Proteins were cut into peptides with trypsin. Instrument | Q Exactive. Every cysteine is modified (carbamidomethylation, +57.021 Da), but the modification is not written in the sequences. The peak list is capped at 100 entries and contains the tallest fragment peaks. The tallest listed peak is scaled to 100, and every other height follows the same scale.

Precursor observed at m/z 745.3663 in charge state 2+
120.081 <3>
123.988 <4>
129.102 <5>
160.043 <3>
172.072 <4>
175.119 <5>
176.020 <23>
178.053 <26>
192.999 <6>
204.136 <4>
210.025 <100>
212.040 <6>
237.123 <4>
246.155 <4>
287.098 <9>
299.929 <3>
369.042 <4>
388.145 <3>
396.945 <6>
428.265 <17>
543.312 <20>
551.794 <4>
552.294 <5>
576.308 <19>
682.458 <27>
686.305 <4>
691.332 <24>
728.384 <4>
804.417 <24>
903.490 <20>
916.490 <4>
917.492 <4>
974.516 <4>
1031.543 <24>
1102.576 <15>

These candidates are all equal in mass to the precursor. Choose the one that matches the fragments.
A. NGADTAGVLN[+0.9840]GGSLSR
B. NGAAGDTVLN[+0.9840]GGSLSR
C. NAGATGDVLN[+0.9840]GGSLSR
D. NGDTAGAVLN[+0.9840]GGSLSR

The answer is D. Matching the b and y ions to the spectrum gives 8 for A, 7 for B, 6 for C and 13 for D.

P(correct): 99%
Assignments:
- 172.072: b2
- 175.119: y1
- 287.098: b3
- 388.145: b4
- 551.794: y12(2+)
- 552.294: y12(2+) isotope
- 576.308: y6
- 686.305: b8
- 691.332: y7
- 804.417: y8
- 903.490: y9
- 974.516: y10
- 1031.543: y11
- 1102.576: y12